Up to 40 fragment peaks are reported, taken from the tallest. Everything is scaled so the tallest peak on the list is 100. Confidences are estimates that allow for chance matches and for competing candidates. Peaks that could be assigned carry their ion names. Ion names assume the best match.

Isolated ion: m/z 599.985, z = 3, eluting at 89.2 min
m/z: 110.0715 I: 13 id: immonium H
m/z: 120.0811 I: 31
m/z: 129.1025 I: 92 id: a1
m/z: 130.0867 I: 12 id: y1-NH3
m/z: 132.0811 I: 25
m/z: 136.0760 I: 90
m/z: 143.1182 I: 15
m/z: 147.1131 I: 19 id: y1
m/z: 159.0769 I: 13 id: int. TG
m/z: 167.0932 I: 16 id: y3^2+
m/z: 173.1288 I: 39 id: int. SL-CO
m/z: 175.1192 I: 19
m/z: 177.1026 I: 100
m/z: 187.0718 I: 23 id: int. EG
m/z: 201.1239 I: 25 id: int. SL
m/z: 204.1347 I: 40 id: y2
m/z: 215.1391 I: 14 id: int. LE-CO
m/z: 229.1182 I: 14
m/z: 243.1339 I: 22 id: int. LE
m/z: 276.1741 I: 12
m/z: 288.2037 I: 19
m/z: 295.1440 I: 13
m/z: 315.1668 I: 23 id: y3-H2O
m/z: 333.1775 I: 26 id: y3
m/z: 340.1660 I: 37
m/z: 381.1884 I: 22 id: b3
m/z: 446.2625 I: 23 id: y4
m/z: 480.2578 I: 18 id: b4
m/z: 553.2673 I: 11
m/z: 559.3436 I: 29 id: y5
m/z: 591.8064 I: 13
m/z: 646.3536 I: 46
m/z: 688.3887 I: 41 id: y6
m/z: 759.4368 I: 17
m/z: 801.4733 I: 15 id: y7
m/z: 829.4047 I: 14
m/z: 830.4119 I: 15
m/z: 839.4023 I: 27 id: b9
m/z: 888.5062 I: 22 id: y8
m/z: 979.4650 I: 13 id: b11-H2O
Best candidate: [Carbamidomethyl]-VSHVSTGGGASLELLEGK 0.40; or VSH[Carbamidomethyl]VSTGGGASLELLEGK 0.35
Too few site-determining ions to place the modification firmly.
Measured neutral mass: 1796.933 Da

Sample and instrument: This one is from Homo sapiens. Digestion was done with trypsin. Acquisition details: instrument Q Exactive, fragmentation HCD.